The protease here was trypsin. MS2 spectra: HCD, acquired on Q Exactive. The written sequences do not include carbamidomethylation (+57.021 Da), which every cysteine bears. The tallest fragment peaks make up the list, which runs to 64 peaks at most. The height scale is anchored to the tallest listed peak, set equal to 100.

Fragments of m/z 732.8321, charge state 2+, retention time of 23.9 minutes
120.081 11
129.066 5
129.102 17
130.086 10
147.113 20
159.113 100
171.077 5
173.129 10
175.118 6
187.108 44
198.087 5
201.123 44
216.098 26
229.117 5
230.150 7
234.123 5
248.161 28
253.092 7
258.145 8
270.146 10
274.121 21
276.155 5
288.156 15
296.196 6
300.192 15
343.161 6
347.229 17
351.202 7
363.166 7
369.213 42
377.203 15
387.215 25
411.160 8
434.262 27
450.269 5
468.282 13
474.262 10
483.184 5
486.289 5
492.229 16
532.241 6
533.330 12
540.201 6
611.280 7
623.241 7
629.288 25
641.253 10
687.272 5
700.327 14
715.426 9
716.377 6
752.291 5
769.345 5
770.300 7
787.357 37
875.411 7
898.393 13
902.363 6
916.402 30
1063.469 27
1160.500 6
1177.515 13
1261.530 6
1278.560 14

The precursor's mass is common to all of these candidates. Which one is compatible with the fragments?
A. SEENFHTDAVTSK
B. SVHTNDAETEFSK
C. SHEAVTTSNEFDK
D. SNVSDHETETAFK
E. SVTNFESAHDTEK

Answer: E

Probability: 99%
Peak assignments:
ion	m/z
immonium F	120.081
y1-H2O	129.102
y1-NH3	130.086
y1	147.113
a2	159.113
int. VT-CO	173.129
b2	187.108
int. TN-H2O	198.087
int. VT	201.123
int. TN	216.098
int. HD	253.092
y2-H2O	258.145
b3-H2O	270.146
y2	276.155
b3	288.156
int. TNF	363.166
y3	377.203
int. SAHD	411.160
int. HDTE	483.184
y4	492.229
y9²⁺	532.241
y5-H2O	611.280
y5	629.288
y6	700.327
y7-H2O	769.345
y7	787.357
y8-H2O	898.393
y8	916.402
y9	1063.469
y10	1177.515
y11-NH3	1261.530
y11	1278.560